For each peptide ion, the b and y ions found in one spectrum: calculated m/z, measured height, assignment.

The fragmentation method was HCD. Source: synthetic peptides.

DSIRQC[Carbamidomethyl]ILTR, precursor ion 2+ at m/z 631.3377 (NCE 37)
175.119: 60.8 <y1>
203.066: 8.2 <b2>
276.167: 11.0 <y2>
300.659: 0.8 <b5 2+>
316.150: 1.7 <b3>
380.674: 6.8 <b6 2+>
389.251: 12.0 <y3>
472.251: 10.5 <b4>
473.766: 3.4 <y7 2+>
493.758: 0.6 <b8 2+>
502.335: 8.0 <y4>
530.308: 5.4 <y8 2+>
544.282: 1.6 <b9 2+>
573.824: 100.0 <y9 2+>
600.310: 7.0 <b5>
662.365: 17.0 <y5>
760.341: 13.5 <b6>
790.424: 26.8 <y6>
873.425: 13.5 <b7>
986.509: 9.9 <b8>
1087.556: 4.6 <b9>

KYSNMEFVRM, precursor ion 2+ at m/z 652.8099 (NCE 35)
150.058: 1.7 <y1>
292.166: 15.0 <b2>
306.159: 11.2 <y2>
379.198: 5.4 <b3>
405.228: 7.4 <y3>
493.241: 1.4 <b4>
507.231: 0.7 <y8 2+>
552.296: 25.8 <y4>
578.284: 3.5 <b9 2+>
624.281: 1.0 <b5>
681.339: 24.6 <y5>
753.324: 2.0 <b6>
812.379: 20.8 <y6>
900.392: 1.6 <b7>
926.422: 20.4 <y7>
999.460: 1.5 <b8>
1013.454: 100.0 <y8>
1176.518: 58.9 <y9>

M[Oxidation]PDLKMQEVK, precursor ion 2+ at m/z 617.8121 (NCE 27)
147.113: 100.0 <y1>
245.095: 12.5 <b2>
246.181: 27.6 <y2>
360.122: 11.7 <b3>
375.224: 11.9 <y3>
495.225: 23.6 <b8 2+>
495.768: 21.1 <y8 2+>
544.294: 26.2 <y9 2+>
601.301: 14.1 <b5>
634.323: 29.5 <y5>
762.418: 84.4 <y6>
989.443: 22.9 <b8>
990.529: 17.3 <y8>

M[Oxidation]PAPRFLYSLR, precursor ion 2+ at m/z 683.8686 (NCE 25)
175.119: 100.0 <y1>
245.095: 10.6 <b2>
288.203: 8.9 <y2>
316.133: 14.1 <b3>
526.306: 9.6 <y8 2+>
540.271: 7.3 <b9 2+>
561.825: 14.0 <y9 2+>
610.351: 15.2 <y10 2+>
992.502: 10.8 <b8>
1079.534: 13.2 <b9>
1192.618: 57.8 <b10>

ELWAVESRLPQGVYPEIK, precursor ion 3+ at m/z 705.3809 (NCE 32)
147.113: 62.5 <y1>
243.134: 36.6 <b2>
260.197: 44.3 <y2>
429.213: 23.5 <b3>
486.292: 62.0 <y4>
500.250: 20.4 <b4>
515.782: 10.8 <y9 2+>
649.356: 38.4 <y5>
650.375: 21.1 <y11 2+>
693.891: 40.4 <y12 2+>
758.412: 85.2 <y13 2+>
805.445: 11.7 <y7>
807.946: 94.6 <y14 2+>
843.465: 100.0 <y15 2+>
933.504: 10.5 <y8>
936.504: 49.0 <y16 2+>
1030.557: 17.2 <y9>
1386.774: 9.6 <y12>

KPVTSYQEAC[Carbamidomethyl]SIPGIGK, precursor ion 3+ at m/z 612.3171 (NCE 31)
147.113: 15.4 <y1>
204.134: 16.5 <y2>
236.150: 7.1 <y5 2+>
317.218: 3.5 <y3>
325.223: 5.7 <b3>
374.240: 5.0 <y4>
402.716: 6.3 <b7 2+>
416.223: 4.5 <y8 2+>
426.271: 5.1 <b4>
467.237: 7.9 <b8 2+>
471.293: 100.0 <y5>
502.756: 2.9 <b9 2+>
513.303: 9.1 <b5>
584.377: 9.2 <y6>
671.409: 21.4 <y7>
676.366: 20.6 <b6>
731.356: 2.6 <b13 2+>
804.425: 15.7 <b7>
805.398: 7.9 <y15 2+>
831.439: 25.6 <y8>
902.476: 10.2 <y9>
933.468: 17.8 <b8>
1004.505: 11.2 <b9>
1031.519: 4.4 <y10>

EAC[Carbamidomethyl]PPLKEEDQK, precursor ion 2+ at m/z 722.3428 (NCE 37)
147.113: 19.6 <y1>
201.087: 15.1 <b2>
275.171: 27.5 <y2>
361.118: 36.2 <b3>
388.693: 1.2 <y6 2+>
390.198: 9.0 <y3>
458.170: 1.7 <b4>
493.761: 19.4 <y8 2+>
519.241: 13.5 <y4>
542.288: 44.9 <y9 2+>
555.223: 1.4 <b5>
622.303: 7.4 <y10 2+>
648.284: 23.0 <y5>
649.290: 4.2 <b11 2+>
668.307: 1.9 <b6>
776.378: 27.8 <y6>
889.463: 13.2 <y7>
925.445: 2.7 <b8>
986.515: 61.5 <y8>
1054.487: 1.9 <b9>
1083.568: 100.0 <y9>
1169.514: 6.9 <b10>
1243.599: 2.8 <y10>

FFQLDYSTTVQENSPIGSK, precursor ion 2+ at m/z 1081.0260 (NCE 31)
147.113: 6.1 <y1>
291.166: 32.8 <y3>
295.144: 43.6 <b2>
423.203: 72.0 <b3>
501.303: 100.0 <y5>
536.287: 11.1 <b4>
588.335: 40.1 <y6>
651.314: 13.7 <b5>
702.378: 34.2 <y7>
813.386: 6.9 <y15 2+>
814.377: 11.2 <b6>
831.421: 48.4 <y8>
901.409: 5.6 <b7>
959.479: 54.8 <y9>
1058.548: 33.4 <y10>
1159.595: 47.2 <y11>
1260.643: 46.0 <y12>
1330.631: 9.7 <b11>
1347.675: 71.0 <y13>
1510.738: 44.6 <y14>
1625.765: 42.3 <y15>
1738.849: 25.3 <y16>

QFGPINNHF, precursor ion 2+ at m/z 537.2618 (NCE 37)
166.086: 14.0 <y1>
276.134: 12.5 <b2>
303.145: 100.0 <y2>
333.156: 7.0 <b3>
371.188: 40.3 <y6 2+>
399.698: 3.5 <y7 2+>
417.188: 32.6 <y3>
454.722: 7.0 <b8 2+>
531.231: 77.7 <y4>
644.315: 45.6 <y5>
741.368: 26.5 <y6>
798.389: 50.4 <y7>
945.458: 6.4 <y8>

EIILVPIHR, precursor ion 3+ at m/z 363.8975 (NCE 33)
156.593: 1.6 <y2 2+>
175.119: 25.8 <y1>
213.135: 1.7 <y3 2+>
243.134: 7.7 <b2>
261.661: 50.1 <y4 2+>
311.195: 1.6 <y5 2+>
312.178: 28.1 <y2>
356.218: 2.4 <b3>
425.262: 23.3 <y3>
522.315: 100.0 <y4>
621.383: 18.4 <y5>
734.467: 9.3 <y6>

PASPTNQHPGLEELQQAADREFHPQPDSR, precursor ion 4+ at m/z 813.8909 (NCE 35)
169.097: 37.6 <b2>
175.119: 12.4 <y1>
256.129: 21.5 <b3>
262.151: 100.0 <y2>
350.175: 10.0 <y6 2+>
377.178: 1.6 <y3>
417.199: 3.5 <b8 2+>
418.704: 1.5 <y7 2+>
474.231: 19.0 <y4>
568.273: 2.8 <b6>
602.289: 2.8 <y5>
615.299: 2.1 <b12 2+>
634.810: 15.5 <y10 2+>
679.820: 2.0 <b13 2+>
696.331: 4.0 <b7>
699.342: 22.7 <y6>
714.351: 2.1 <b20 3+>
727.842: 4.7 <y12 2+>
736.362: 2.9 <b14 2+>
763.361: 8.7 <y13 2+>
807.391: 11.3 <y21 3+>
827.390: 9.9 <y14 2+>
833.390: 7.2 <b8>
836.401: 3.6 <y7>
853.077: 3.4 <y22 3+>
891.419: 7.5 <y15 2+>
947.961: 8.0 <y16 2+>
967.461: 2.3 <y25 3+>
983.469: 3.6 <y8>
999.811: 4.6 <y26 3+>
1012.483: 7.3 <y17 2+>
1052.501: 2.4 <y28 3+>
1077.004: 3.7 <y18 2+>
1133.546: 3.5 <y19 2+>
1162.057: 10.2 <y20 2+>
1210.583: 45.8 <y21 2+>
1268.613: 2.7 <y10>
1279.113: 5.2 <y22 2+>

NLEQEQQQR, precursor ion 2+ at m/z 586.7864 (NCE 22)
175.119: 15.1 <y1>
228.134: 96.8 <b2>
303.178: 20.2 <y2>
344.672: 2.1 <y5 2+>
357.177: 33.4 <b3>
408.702: 5.2 <y6 2+>
431.236: 20.6 <y3>
473.223: 29.6 <y7 2+>
485.235: 14.8 <b4>
529.765: 19.1 <y8 2+>
559.295: 29.9 <y4>
614.278: 12.9 <b5>
688.337: 40.9 <y5>
742.337: 5.3 <b6>
816.396: 73.6 <y6>
870.395: 7.9 <b7>
945.438: 100.0 <y7>
998.454: 8.4 <b8>

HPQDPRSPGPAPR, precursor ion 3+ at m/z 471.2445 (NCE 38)
172.108: 0.1 <y3 2+>
175.119: 3.5 <y1>
220.634: 0.3 <y4 2+>
235.119: 10.1 <b2>
272.172: 2.1 <y2>
297.672: 0.7 <y6 2+>
341.188: 1.8 <y7 2+>
343.209: 0.3 <y3>
363.178: 0.5 <b3>
419.238: 1.8 <y8 2+>
440.262: 2.0 <y4>
467.764: 100.0 <y9 2+>
478.204: 7.8 <b4>
497.283: 2.3 <y5>
525.278: 0.2 <y10 2+>
589.307: 1.1 <y11 2+>
594.336: 9.1 <y6>
637.834: 5.9 <y12 2+>
681.368: 10.3 <y7>

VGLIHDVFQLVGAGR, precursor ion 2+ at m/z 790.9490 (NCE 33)
157.097: 5.8 <b2>
175.119: 4.2 <y1>
232.140: 4.9 <y2>
270.181: 47.9 <b3>
303.178: 3.9 <y3>
360.199: 25.6 <y4>
383.265: 4.2 <b4>
459.267: 14.0 <y5>
505.277: 1.3 <b9 2+>
520.324: 18.6 <b5>
561.819: 0.6 <b10 2+>
572.352: 13.8 <y6>
599.820: 100.0 <y11 2+>
635.351: 22.0 <b6>
639.864: 0.4 <b12 2+>
656.362: 18.2 <y12 2+>
700.410: 16.9 <y7>
712.904: 5.4 <y13 2+>
734.420: 13.4 <b7>
741.415: 14.9 <y14 2+>
847.478: 47.6 <y8>
881.488: 5.0 <b8>
946.547: 42.2 <y9>
1009.547: 5.6 <b9>
1061.574: 82.1 <y10>
1122.631: 5.4 <b10>
1198.633: 70.9 <y11>
1221.699: 4.6 <b11>
1278.720: 1.4 <b12>
1311.717: 6.1 <y12>
1349.758: 1.2 <b13>
1424.801: 0.6 <y13>
1481.822: 0.5 <y14>